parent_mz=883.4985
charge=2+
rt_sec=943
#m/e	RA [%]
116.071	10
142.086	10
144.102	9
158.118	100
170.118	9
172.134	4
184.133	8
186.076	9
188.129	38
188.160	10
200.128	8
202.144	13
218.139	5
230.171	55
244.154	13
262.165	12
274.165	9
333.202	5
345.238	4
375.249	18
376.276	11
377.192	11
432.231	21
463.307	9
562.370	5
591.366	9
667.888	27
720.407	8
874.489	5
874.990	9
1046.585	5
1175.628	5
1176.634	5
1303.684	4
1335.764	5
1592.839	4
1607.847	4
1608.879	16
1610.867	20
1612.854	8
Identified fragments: 230.171 tag ion, 376.276 y1, 432.231 b2, 463.307 y2, 591.366 y3, 667.888 y7^2, 720.407 y4, 874.489 precursor-H2O^2, 874.990 precursor-NH3^2, 1046.585 b5, 1175.628 b6, 1176.634 b6 iso1, 1303.684 b7
What it could be:
1. (+229.16)-SDK(+229.16)QEEQSK(+229.16), 0.99
Modified residues: a TMT 6/10/11-plex tag on the N-terminus, a TMT 6/10/11-plex tag on K3 and a TMT 6/10/11-plex tag on K9
Error: -0.1 ppm
Intensity explained: 32%
Cleavages seen: 5 of 8
Protein match: Supervillin (Svil, Q8K4L3)
Location: 147-155
Protein's organism: Mus musculus
Neutral mass: 1764.982 Da

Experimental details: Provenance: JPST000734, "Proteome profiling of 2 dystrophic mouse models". The analysed material came from Mus musculus. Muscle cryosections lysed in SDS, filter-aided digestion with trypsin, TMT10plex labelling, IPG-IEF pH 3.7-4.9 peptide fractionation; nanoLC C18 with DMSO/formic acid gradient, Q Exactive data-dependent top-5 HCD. Proteolytic enzyme: trypsin. The peptide ions were fragmented by HCD; the mass spectrometer was Q Exactive.